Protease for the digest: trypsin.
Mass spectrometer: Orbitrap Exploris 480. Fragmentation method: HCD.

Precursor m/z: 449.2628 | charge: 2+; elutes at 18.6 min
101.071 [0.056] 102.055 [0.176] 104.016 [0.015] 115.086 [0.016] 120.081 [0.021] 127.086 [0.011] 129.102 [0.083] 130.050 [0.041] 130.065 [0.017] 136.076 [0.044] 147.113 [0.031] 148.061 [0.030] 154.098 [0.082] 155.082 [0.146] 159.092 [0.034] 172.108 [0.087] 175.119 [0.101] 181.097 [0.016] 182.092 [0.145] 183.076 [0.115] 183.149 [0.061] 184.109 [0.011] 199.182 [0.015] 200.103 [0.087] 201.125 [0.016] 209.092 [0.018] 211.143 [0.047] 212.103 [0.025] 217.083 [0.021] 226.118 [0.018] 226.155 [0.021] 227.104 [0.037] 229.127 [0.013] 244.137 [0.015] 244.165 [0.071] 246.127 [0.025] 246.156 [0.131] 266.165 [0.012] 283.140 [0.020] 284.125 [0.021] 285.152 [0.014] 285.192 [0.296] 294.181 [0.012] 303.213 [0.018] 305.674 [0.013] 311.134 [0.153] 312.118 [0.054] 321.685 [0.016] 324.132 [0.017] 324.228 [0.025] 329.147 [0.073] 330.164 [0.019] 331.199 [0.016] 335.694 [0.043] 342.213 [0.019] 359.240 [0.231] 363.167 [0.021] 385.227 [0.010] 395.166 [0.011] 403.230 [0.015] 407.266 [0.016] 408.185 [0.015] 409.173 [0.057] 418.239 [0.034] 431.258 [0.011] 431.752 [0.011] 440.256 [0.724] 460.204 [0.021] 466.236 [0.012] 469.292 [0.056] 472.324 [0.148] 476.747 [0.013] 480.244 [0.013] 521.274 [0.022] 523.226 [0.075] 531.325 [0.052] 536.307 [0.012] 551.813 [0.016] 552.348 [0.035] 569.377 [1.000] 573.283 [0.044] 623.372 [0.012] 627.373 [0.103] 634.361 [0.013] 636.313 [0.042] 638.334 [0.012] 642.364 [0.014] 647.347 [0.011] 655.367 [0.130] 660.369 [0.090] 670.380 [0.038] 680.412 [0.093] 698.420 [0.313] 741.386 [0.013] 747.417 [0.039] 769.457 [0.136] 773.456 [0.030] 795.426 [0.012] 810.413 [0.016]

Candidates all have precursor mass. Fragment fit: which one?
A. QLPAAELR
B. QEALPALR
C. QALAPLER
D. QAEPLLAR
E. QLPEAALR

QAEPLLAR (D). A count of matched b and y ions gives 3 for A, 7 for B, 5 for C, 10 for D and 4 for E.

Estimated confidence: 99%
Interpreted peaks: 101.071 [a1] | 102.055 [Imm-E] | 172.108 [a2] | 175.119 [y1] | 182.092 [b2-18] | 183.076 [b2-17] | 183.149 [PL-28 internal] | 200.103 [b2] | 209.092 [EP-18 internal] | 211.143 [PL internal] | 227.104 [EP internal] | 229.127 [y2-17] | 246.156 [y2] | 285.192 [y5^2+] | 311.134 [b3-18] | 312.118 [b3-17] | 324.228 [PLL internal] | 329.147 [b3] | 342.213 [y3-17] | 359.240 [y3] | 408.185 [b4-18] | 409.173 [b4-17] | 440.256 [precursor-18^2+] | 472.324 [y4] | 521.274 [b5-18] | 552.348 [y5-17] | 569.377 [y5] | 634.361 [b6-18] | 680.412 [y6-18] | 698.420 [y6] | 769.457 [y7]
Probable second peptide in the scan: DKSELLEIDRK, charge 3, m/z 449.25; its peaks: 147.113 [y1] | 303.213 [y2] | 418.239 [y3] | 460.204 [b4] | 531.325 [y4] | 660.369 [y5] | 773.456 [y6]